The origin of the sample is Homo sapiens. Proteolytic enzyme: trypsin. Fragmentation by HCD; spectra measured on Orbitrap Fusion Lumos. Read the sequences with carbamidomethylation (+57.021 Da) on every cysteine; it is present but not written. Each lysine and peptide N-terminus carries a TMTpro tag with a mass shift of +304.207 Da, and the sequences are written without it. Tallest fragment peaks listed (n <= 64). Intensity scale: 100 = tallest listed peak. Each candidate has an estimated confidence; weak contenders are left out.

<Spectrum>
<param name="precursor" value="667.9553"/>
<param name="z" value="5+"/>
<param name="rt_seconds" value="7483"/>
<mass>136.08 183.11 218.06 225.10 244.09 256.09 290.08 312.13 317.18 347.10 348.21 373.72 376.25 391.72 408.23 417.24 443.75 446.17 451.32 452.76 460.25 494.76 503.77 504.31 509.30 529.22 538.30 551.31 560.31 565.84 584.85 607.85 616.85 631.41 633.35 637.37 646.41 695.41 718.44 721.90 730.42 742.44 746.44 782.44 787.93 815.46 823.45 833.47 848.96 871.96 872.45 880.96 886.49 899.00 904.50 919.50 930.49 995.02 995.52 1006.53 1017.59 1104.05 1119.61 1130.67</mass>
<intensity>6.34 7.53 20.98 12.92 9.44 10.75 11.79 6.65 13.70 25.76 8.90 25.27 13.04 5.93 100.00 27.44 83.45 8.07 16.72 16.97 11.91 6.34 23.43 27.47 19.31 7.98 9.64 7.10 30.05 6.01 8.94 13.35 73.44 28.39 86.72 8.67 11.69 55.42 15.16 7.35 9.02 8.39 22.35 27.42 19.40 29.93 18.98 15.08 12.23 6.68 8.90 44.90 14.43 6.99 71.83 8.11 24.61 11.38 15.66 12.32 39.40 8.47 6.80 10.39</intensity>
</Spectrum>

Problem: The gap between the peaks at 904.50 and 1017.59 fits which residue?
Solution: Difference 113.09, in line with leucine or isoleucine (L/I) (residue mass 113.08).

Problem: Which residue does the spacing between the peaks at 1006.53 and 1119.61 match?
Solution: The spacing comes out at 113.08. That corresponds to leucine or isoleucine (L/I), residue mass 113.08.

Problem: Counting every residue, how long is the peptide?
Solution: Number of residues: 25.

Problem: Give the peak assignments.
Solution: 451.32 (y1), 695.41 (y3), 348.21 (y3^2+), 782.44 (y4), 391.72 (y4^2+), 919.50 (y5), 460.25 (y5^2+), 1006.53 (y6), 503.77 (y6^2+), 1119.61 (y7), 560.31 (y7^2+), 616.85 (y8^2+), 730.42 (y10^2+), 787.93 (y11^2+), 823.45 (y12^2+), 880.96 (y13^2+), 930.49 (y14^2+), 995.02 (y15^2+), 376.25 (b1), 504.31 (b2), 633.35 (b3), 746.44 (b4), 833.47 (b5), 904.50 (b6), 1017.59 (b7), 1130.67 (b8), 631.41 (y3-CH4SO), 494.76 (y6-H2O^2+), 551.31 (y7-H2O^2+), 584.85 (y8-CH4SO^2+), 607.85 (y8-H2O^2+), 721.90 (y10-NH3^2+), 848.96 (y13-CH4SO^2+), 871.96 (y13-H2O^2+), 872.45 (y13-NH3^2+), 815.46 (b5-H2O), 886.49 (b6-H2O), 718.44 (a4), 218.06 (GC internal), 225.10 (SH internal), 244.09 (DQ internal), 290.08 (CE internal), 312.13 (SHS internal), 347.10 (GCE internal), 446.17 (GCEV internal), 995.52 (y15^2+ isotope)

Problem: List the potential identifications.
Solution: AQELSALLGCEVDADQVILSHSPM[Oxidation]K
Certainty: near certain, 99%
Alternative assignments: none close

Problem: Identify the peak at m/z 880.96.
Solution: What appears at m/z 880.96 is y13^2+, namely the last 13 residues (DADQVILSHSPMK), charge 2+.

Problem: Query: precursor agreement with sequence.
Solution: Error +0.1 ppm vs. calculated m/z 667.9552.

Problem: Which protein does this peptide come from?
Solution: Haloacid dehalogenase-like hydrolase domain-containing 5 (HDHD5, Q9BXW7), residues 100 to 124.